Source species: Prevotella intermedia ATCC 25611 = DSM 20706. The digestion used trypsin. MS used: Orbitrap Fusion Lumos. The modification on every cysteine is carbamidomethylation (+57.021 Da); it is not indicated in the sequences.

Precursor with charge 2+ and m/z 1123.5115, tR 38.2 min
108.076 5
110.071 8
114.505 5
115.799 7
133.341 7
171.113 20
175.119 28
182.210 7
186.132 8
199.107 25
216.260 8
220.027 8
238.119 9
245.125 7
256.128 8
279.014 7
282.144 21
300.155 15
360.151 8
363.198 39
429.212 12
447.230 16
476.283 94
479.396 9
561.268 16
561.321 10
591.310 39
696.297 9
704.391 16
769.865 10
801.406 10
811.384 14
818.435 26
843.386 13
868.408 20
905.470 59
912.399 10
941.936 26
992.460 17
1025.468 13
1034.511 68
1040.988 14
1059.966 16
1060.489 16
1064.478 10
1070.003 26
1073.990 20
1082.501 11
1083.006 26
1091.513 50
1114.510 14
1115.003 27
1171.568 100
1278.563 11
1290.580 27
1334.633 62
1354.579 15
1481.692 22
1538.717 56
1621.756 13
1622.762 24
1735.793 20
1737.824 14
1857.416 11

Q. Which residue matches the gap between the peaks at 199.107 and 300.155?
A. The gap amounts to 101.048; the matching residue is threonine (T) at residue mass 101.048.

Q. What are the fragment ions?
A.
y1 +R: 175.119
y3 +TS: 363.198
y4 +I: 476.283
y5 +D: 591.310
y6 +I: 704.391
y7 +N: 818.435
y8 +S: 905.470
y9 +E: 1034.511
y10 +H: 1171.568
y11 +Y: 1334.633
y12 +F: 1481.692
y13 +G: 1538.717
y13(2+): 769.865
y14(2+) +M[Oxidation]: 843.386
b2 +TP: 199.107
b3 +T: 300.155
b5 +FN: 561.268
b8 +M[Oxidation]GF: 912.399
y2-NH3: 245.125
y7-NH3: 801.406
y14-CH4SO: 1621.756
y14-CH4SO(2+): 811.384
y15-CH4SO: 1735.793
y18-NH3(2+): 1064.478
b3-H2O: 282.144
b4-H2O: 429.212
a2: 171.113
precursor-CH4SO(2+): 1091.513
precursor-H2O(2+): 1114.510
precursor-NH3(2+): 1115.003
imm H: 110.071
y14-CH4SO iso1: 1622.762

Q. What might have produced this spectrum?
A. TPTFNM[Oxidation]GFYHESNIDITSR
Conf.: very strong

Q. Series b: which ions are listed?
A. b2, b3, b5 and b8.

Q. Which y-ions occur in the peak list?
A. y1, y3, y4, y5, y6, y7, y8, y9, y10, y11, y12, y13 and y14.

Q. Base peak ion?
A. The ion y10 accounts for m/z 1171.568: the last 10 residues (HESNIDITSR), charge 1+.